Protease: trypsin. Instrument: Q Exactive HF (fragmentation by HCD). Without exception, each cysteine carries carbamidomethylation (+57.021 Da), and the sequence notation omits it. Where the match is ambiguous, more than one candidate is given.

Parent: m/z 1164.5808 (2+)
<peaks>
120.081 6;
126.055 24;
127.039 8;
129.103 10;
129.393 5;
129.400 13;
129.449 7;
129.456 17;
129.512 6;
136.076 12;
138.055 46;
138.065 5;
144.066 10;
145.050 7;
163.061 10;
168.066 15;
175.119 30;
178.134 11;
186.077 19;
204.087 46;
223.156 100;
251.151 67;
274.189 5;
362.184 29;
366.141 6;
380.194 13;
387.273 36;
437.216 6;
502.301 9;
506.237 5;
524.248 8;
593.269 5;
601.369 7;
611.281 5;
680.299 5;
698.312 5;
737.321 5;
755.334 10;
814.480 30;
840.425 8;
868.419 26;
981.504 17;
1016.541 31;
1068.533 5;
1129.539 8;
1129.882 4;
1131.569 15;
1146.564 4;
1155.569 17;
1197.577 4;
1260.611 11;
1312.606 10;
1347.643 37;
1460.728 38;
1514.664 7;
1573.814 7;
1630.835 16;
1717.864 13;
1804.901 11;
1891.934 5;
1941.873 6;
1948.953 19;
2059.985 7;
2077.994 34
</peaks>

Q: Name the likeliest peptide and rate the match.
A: HIEGSSSGILSEDSDNVVDLVR
Confidence in the match: 99%

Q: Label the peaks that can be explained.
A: {"175.119": "y1", "274.189": "y2", "387.273": "y3", "502.301": "y4", "601.369": "y5", "814.480": "y7", "1016.541": "y9", "1131.569": "y10", "1260.611": "y11", "1347.643": "y12", "1460.728": "y13", "1573.814": "y14", "1630.835": "y15", "1717.864": "y16", "1804.901": "y17", "1891.934": "y18", "1948.953": "y19", "2077.994": "y20", "251.151": "b2", "380.194": "b3", "437.216": "b4", "524.248": "b5", "611.281": "b6", "698.312": "b7", "755.334": "b8", "868.419": "b9", "981.504": "b10", "1068.533": "b11", "1197.577": "b12", "1312.606": "b13", "1514.664": "b15", "1941.873": "b19", "2059.985": "y20-18", "362.184": "b3-18", "506.237": "b5-18", "593.269": "b6-18", "680.299": "b7-18", "737.321": "b8-18", "223.156": "a2", "840.425": "a9", "1155.569": "parent-18^2+"}

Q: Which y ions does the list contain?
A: y1, y2, y3, y4, y5, y7, y9, y10, y11, y12, y13, y14, y15, y16, y17, y18, y19 and y20.

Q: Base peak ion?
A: The identity of the m/z 223.156 peak is a2: the first 2 residues (HI), charge 1+, minus CO.